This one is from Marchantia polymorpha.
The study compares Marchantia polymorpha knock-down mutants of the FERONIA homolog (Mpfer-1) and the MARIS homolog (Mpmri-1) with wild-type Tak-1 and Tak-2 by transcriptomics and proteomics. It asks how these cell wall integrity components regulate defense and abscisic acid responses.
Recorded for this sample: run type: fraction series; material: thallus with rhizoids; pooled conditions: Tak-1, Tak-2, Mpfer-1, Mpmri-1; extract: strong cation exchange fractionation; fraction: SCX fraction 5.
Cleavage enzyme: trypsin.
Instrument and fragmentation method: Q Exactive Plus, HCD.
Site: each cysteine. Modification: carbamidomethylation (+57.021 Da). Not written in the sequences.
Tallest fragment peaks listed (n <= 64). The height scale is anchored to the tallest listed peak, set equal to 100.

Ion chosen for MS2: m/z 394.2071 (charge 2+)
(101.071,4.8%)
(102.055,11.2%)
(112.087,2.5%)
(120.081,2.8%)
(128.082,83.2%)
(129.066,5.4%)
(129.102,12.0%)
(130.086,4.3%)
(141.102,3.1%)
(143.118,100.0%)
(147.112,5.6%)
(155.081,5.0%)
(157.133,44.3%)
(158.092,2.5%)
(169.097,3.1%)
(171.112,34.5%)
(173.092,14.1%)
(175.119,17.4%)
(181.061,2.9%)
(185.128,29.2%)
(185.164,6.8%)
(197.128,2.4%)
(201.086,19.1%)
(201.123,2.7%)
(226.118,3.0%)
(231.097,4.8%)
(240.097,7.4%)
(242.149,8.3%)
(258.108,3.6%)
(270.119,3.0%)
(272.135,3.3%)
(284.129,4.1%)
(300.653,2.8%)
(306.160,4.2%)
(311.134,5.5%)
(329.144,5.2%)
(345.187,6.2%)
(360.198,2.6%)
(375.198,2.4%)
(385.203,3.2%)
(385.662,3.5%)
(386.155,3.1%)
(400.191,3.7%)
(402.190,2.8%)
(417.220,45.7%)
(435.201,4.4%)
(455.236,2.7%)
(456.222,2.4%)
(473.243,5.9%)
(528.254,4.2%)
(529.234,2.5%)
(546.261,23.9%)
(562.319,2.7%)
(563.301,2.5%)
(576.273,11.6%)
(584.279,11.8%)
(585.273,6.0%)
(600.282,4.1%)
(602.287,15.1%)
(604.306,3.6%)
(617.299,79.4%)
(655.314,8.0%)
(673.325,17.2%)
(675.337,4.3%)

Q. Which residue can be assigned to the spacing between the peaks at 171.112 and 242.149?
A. A difference of 71.037 is observed; it matches alanine (A), residue mass 71.037.

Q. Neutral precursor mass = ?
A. In daltons, 786.400, from (m/z − 1.00728) × 2.

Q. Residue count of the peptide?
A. Peptide length = 8 residues.

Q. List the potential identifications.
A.
1. GIAEGANR | 0.99

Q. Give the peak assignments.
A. int GA-CO (101.071), immonium E (102.055), immonium R-NH3 (112.087), int GA (129.066), a2 (143.118), int IA-CO (157.133), y1-NH3 (158.092), b2 (171.112), int AE-CO (173.092), y1 (175.119), int IA (185.128), int AE (201.086), int AEG-H2O (240.097), b3 (242.149), int AEG (258.108), y2-NH3 (272.135), int AEGA (329.144), y3 (360.198), p-H2O++ (385.203), y4-NH3 (400.191), y4 (417.220), y5-H2O (528.254), y5-NH3 (529.234), y5 (546.261), y6 (617.299)

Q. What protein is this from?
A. Metallo-beta-lactamase domain-containing protein (Mp_3g10830, A0AAF6AZH6), residues 73 to 80; it is shared, with other genes numbering 1.